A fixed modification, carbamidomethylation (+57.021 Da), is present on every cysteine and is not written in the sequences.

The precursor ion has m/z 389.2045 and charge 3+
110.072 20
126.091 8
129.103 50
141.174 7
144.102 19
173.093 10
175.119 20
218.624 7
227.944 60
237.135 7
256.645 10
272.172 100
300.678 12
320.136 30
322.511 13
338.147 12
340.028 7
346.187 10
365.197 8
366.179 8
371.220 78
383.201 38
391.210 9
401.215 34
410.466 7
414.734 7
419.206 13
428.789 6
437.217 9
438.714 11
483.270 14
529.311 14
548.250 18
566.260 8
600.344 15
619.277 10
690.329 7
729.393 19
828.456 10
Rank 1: EAHVEAKEPR
Confidence: near certain, 99%
PTMs: none
Chemical formula: C49H80N16O17
Explained intensity: 63%
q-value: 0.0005
Stretches of unproven order: E1-A2
Peak identities: y1 (175.119) | y2 (272.172) | y3 (401.215) | y4 (529.311) | y5 (600.344) | y5^2 (300.678) | y6 (729.393) | y6^2 (365.197) | y7 (828.456) | y7^2 (414.734) | y8^2 (483.270) | y8^3 (322.511) | b3 (338.147) | b4 (437.217) | b5 (566.260) | b7^2 (383.201) | y4-17^2 (256.645) | b3-18 (320.136) | b4-18 (419.206) | b5-18 (548.250) | b6-18 (619.277) | b8-18^2 (438.714) | a2 (173.093) | int HV (237.135) | int HVE (366.179) | imm H (110.072)

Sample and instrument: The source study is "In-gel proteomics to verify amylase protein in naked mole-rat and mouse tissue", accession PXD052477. Organisms in this study: Mus musculus and Heterocephalus glaber. Tissue homogenized in RIPA, SDS-PAGE, gel bands (22-65 kDa) excised, reduced, alkylated, trypsin digested, StageTip cleanup; nanoLC C18 on Orbitrap Exploris 480 with FAIMS (-40/-60 V), DDA top 12. Conditions of this sample: extract: in-gel tryptic digest. The peptides come from proteins digested with trypsin. Instrument and fragmentation method: Orbitrap Exploris 480, HCD.